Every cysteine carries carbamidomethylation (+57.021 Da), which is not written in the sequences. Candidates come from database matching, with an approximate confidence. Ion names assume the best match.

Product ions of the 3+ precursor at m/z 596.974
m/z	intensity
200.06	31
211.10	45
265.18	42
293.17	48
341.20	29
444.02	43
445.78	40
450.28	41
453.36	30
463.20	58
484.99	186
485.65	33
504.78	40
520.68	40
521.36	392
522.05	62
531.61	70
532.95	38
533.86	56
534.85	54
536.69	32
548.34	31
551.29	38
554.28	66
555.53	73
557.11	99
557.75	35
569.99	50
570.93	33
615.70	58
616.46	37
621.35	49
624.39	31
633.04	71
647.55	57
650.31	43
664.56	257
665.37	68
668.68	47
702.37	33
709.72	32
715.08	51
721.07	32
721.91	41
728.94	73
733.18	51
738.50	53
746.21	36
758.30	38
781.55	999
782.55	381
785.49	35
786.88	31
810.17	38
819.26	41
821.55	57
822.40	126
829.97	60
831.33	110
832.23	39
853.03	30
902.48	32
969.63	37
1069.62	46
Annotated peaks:
y5 557.11
y13++ 781.55
y13+++ 521.36
y14++ 831.33
b9 1069.62
b12++ 721.07
y6-H2O 702.37
y8++ or b8++ 484.99
y14-H2O++ or y14-NH3++ 822.40
Putative peptide: KVPGLYYFTYHASSR (0.98)
Mods: none; Chemical formula: C85H121N21O22; Calculated mass: 1787.8995 Da; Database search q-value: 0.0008; Cleavage: one end was not made by the enzyme; Residues whose order the peaks leave open: P3-T9, H11-A12, S13-R15

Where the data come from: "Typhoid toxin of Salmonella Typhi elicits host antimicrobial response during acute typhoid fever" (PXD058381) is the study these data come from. The sample analysed here came from Homo sapiens. The sample: material: blood plasma, immunodepleted of 14 abundant proteins. Peptides were produced with trypsin as the protease. The peptide ions were fragmented by CID; the mass spectrometer was LTQ Orbitrap Elite. MS2 resolution: low (0.5 m/z tolerance).